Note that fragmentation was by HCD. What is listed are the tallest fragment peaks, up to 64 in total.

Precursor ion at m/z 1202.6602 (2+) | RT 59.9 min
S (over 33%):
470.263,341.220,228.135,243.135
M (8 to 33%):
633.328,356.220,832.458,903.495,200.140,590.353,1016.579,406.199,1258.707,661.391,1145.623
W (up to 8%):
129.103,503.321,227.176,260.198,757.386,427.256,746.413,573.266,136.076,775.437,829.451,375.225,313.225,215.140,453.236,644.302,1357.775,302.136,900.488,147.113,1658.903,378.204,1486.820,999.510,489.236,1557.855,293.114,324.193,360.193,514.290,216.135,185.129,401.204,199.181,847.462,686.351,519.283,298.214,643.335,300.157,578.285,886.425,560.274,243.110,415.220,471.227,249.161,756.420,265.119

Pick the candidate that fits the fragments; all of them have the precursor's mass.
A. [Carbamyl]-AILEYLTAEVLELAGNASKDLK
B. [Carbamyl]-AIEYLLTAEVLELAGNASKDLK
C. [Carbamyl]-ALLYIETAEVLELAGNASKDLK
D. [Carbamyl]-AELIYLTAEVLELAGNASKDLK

(A)

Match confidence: 99%
Labelled peaks:
- 470.263: b_4
- 341.220: b_3
- 228.135: b_2
- 243.135: internal-LE
- 633.328: b_5
- 356.220: internal-ILE
- 832.458: y_8
- 903.495: y_9
- 200.140: a_2
- 590.353: y_5
- 1016.579: y_10
- 406.199: internal-LEY
- 1258.707: y_12
- 661.391: y_6
- 1145.623: y_11
- 129.103: y_1-H2O
- 503.321: y_4
- 227.176: internal-IL
- 260.198: y_2
- 427.256: internal-LELA
- 746.413: b_6
- 136.076: immonium Y
- 775.437: y_7
- 829.451: b_7-H2O
- 375.225: y_3
- 313.225: a_3
- 215.140: internal-LT
- 1357.775: y_13
- 302.136: internal-TAE
- 900.488: b_8-H2O
- 147.113: y_1
- 1658.903: y_16
- 378.204: internal-YLT
- 1486.820: y_14
- 1557.855: y_15
- 293.114: internal-EY
- 360.193: internal-YLT-H2O
- 216.135: internal-SK
- 185.129: internal-LA
- 401.204: internal-TAEV
- 199.181: internal-IL-CO
- 847.462: b_7
- 519.283: internal-ILEY
- 300.157: internal-AEV
- 243.110: internal-AGN
- 415.220: internal-LTAE
- 265.119: internal-EY-CO